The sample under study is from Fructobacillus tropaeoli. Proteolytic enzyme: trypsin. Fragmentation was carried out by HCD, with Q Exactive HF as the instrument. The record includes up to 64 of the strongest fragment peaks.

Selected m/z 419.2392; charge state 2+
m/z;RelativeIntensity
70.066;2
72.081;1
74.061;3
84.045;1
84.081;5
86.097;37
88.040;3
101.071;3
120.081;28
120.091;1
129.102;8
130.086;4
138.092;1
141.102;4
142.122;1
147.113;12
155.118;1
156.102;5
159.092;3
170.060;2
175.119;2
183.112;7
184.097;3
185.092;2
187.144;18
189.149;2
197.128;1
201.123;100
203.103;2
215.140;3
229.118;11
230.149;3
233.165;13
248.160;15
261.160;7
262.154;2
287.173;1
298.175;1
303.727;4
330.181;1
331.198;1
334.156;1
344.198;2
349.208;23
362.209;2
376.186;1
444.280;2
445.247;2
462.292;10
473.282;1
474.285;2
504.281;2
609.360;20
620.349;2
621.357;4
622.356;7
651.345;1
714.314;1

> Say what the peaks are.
{"74.061": "immonium T", "84.081": "immonium K-NH3", "86.097": "immonium L/I", "88.040": "a1", "120.081": "immonium F", "129.102": "y1-H2O", "130.086": "y1-NH3", "147.113": "y1", "185.092": "internal-TT-H2O", "187.144": "internal-IT-CO", "197.128": "internal-IT-H2O", "201.123": "a2", "203.103": "internal-TT", "215.140": "internal-IT", "229.118": "b2", "230.149": "y2-H2O", "233.165": "internal-LF-CO", "248.160": "y2", "261.160": "internal-LF", "331.198": "y3-H2O", "344.198": "internal-FIT-H2O", "349.208": "y3", "362.209": "internal-FIT", "376.186": "b3", "444.280": "y4-H2O", "462.292": "y4", "609.360": "y5"}

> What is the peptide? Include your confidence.
DLFITTK (near certain, 99%)

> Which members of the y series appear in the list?
y1, y2, y3, y4 and y5.